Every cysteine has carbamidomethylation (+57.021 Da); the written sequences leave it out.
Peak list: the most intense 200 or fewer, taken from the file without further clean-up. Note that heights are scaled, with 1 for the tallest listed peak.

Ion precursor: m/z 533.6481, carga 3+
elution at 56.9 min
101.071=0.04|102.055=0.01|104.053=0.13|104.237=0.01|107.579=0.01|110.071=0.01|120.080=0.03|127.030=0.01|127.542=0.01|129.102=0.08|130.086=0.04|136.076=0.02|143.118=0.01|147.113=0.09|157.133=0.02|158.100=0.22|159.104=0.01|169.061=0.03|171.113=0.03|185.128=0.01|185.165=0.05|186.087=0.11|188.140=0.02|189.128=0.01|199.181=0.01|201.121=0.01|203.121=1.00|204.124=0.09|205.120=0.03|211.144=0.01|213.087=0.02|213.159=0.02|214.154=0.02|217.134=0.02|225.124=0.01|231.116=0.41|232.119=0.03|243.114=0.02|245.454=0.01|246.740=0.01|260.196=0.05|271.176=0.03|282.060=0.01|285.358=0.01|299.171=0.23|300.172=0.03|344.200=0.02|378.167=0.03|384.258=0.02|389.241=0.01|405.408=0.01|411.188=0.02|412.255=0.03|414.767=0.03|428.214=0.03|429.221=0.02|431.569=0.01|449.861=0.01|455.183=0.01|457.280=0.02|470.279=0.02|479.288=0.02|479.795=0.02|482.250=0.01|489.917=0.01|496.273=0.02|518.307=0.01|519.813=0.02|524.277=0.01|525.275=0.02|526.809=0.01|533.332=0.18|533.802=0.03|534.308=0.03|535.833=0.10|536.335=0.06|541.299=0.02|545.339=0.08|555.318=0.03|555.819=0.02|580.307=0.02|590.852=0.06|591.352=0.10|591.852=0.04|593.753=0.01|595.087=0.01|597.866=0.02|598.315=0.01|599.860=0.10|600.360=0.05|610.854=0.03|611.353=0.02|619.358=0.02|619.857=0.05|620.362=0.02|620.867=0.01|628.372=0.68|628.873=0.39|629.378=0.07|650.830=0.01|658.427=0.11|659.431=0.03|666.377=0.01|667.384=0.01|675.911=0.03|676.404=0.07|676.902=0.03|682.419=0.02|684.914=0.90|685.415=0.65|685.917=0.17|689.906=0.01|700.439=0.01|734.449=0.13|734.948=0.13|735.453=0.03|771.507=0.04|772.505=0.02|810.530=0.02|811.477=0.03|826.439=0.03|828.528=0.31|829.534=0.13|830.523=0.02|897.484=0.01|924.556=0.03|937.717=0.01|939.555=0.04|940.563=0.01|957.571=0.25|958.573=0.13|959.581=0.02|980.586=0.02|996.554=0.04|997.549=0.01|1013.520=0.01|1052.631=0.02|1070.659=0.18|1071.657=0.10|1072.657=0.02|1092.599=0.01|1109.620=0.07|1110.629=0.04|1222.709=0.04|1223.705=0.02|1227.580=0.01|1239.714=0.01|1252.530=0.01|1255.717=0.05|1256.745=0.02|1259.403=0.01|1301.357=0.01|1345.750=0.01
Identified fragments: 147.113: y1 +K, 260.196: y2 +L, 389.241: y3 +E, 545.339: y4 +R, 658.427: y5 +L, 771.507: y6 +I, 828.528: y7 +G, 414.767: y7^2, 957.571: y8 +E, 479.288: y8^2, 1070.659: y9 +L, 535.833: y9^2, 599.860: y10^2 +Q, 628.372: y11^2 +G, 684.914: y12^2 +I, 734.449: y13^2 +V, 231.116: b2 +MV, 344.200: b3 +I, 129.102: y1-H2O, 130.086: y1-NH3, 810.530: y7-H2O, 939.555: y8-H2O, 470.279: y8-H2O^2, 1052.631: y9-H2O, 590.852: y10-H2O^2, 591.352: y10-NH3^2, 619.358: y11-H2O^2, 619.857: y11-NH3^2, 675.911: y12-H2O^2, 676.404: y12-NH3^2, 203.121: a2, 143.118: int. IG-CO, 171.113: int. IG, 185.165: int. VI-CO, 186.087: int. GQ, 213.159: int. VI, 299.171: int. IGQ, 412.255: int. IGQL, 428.214: int. GQLE, 101.071: imm Q, 102.055: imm E, 104.053: imm M, 204.124: a2 M+1, 232.119: b2 M+1, 300.172: int. IGQ M+1, 429.221: int. GQLE M+1, 536.335: y9^2 M+1, 591.852: y10-NH3^2 M+1, 600.360: y10^2 M+1, 620.362: y11-NH3^2 M+1, 620.867: y11-NH3^2 M+2, 628.873: y11^2 M+1, 629.378: y11^2 M+2, 659.431: y5 M+1, 676.902: y12-NH3^2 M+1, 685.415: y12^2 M+1, 685.917: y12^2 M+2, 734.948: y13^2 M+1, 735.453: y13^2 M+2, 772.505: y6 M+1, 829.534: y7 M+1, 940.563: y8-H2O M+1, 958.573: y8 M+1, 959.581: y8 M+2, 1071.657: y9 M+1, 1072.657: y9 M+2
Assignment: MVIGQLEGILRELK
Probability correct: 99%
Monoisotopic mass: 1597.9225 Da
Precursor error: -0.0 ppm
Bonds covered: 13 of 13
Observed mass: 1597.922 Da

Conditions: Sample details: run type: standard. MS/MS fragmentation: HCD. These are synthetic peptides, not a digest.